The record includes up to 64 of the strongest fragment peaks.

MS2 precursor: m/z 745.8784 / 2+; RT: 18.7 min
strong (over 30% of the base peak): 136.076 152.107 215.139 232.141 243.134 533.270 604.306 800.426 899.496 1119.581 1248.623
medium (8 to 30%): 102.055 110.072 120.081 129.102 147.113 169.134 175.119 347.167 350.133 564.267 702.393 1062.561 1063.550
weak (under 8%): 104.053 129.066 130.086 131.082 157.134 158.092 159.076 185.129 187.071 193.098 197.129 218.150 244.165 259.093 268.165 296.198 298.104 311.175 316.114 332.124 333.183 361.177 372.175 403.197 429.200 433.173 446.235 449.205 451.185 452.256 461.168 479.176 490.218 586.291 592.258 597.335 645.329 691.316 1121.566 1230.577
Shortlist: {"LEEGYVK(cr)ASVDGR": 0.99}
Modified residues: crotonylation on K7 | Share of listed intensity explained: 72% | Cleavages seen: 11 of 12 | Source protein: UDP-N-acetylglucosamine 1-carboxyvinyltransferase (murA, Q8X9J9) | Location: 138-150 | Species: Escherichia coli | Precursor neutral mass: 1489.742 Da
Fragment assignments: Imm-E = 102.06; AS-CO internal = 131.08; Imm-Y = 136.08; y1-NH3 = 158.09; AS internal = 159.08; y1 = 175.12; EG internal = 187.07; a2 = 215.14; y2 = 232.14; b2 = 243.13; EE internal = 259.09; K(cr)A internal = 268.17; VK(cr) internal = 296.20; EEG-H2O internal = 298.10; EEG internal = 316.11; EGY-H2O internal = 332.12; y3 = 347.17; EGY internal = 350.13; b3 = 372.18; b4 = 429.20; y4 = 446.24; EGYV internal = 449.21; EEGY internal = 479.18; y5 = 533.27; a5 = 564.27; y6-H2O = 586.29; b5 = 592.26; y6 = 604.31; y7 = 800.43; y8 = 899.50; y9 = 1062.56; y10 = 1119.58; y11 = 1248.62

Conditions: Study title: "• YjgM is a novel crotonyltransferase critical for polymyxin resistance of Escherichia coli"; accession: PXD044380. Source species: Escherichia coli. Whole-cell protein digested with trypsin; crotonyl-lysine peptides enriched with anti-crotonyl resin; nanoLC on a 15 cm C18 column with a 40 min gradient; NSI Q Exactive Plus MS/MS. Sample conditions: material: whole-cell protein; genotype: wild type; extract: crotonyl-lysine peptide enrichment. The proteins were cleaved with trypsin. Fragmentation used: HCD.